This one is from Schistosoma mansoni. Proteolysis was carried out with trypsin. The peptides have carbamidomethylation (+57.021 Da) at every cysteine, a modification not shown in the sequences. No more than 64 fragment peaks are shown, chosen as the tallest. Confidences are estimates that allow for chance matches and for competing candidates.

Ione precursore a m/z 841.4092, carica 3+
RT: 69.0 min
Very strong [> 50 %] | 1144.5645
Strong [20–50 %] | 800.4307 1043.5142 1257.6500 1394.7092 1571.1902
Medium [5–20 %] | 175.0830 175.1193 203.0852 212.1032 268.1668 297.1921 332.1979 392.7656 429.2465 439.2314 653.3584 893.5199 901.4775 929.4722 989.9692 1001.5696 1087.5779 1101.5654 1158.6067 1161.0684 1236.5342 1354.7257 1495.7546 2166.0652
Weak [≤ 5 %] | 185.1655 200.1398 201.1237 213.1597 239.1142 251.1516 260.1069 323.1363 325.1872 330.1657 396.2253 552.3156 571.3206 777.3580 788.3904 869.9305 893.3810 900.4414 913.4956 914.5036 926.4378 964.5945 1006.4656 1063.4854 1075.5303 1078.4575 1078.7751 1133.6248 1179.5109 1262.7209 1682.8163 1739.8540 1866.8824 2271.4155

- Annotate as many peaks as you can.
  1144.5645 -> y9, 1257.6500 -> y10, 800.4307 -> y6, 1043.5142 -> y8, 1394.7092 -> y11, 1495.7546 -> y12, 653.3584 -> y5, 929.4722 -> y7, 175.1193 -> y1, 989.9692 -> y16-17^2, 212.1032 -> int. GPG, 439.2314 -> y3, 268.1668 -> int. PGL, 203.0852 -> b2, 2166.0652 -> y18, 552.3156 -> y4, 926.4378 -> b17-18^2, 869.9305 -> y14^2, 396.2253 -> int. PGLQ, 239.1142 -> int. TH, 325.1872 -> int. GPGL, 251.1516 -> int. HI, 260.1069 -> b3

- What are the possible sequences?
  1) AMGPGLQEGWTHITNEFTIYTR	99%

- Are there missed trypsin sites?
  No.

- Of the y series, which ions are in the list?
  y1, y3, y4, y5, y6, y7, y8, y9, y10, y11, y12, y14 and y18.

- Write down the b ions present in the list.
  b2 and b3.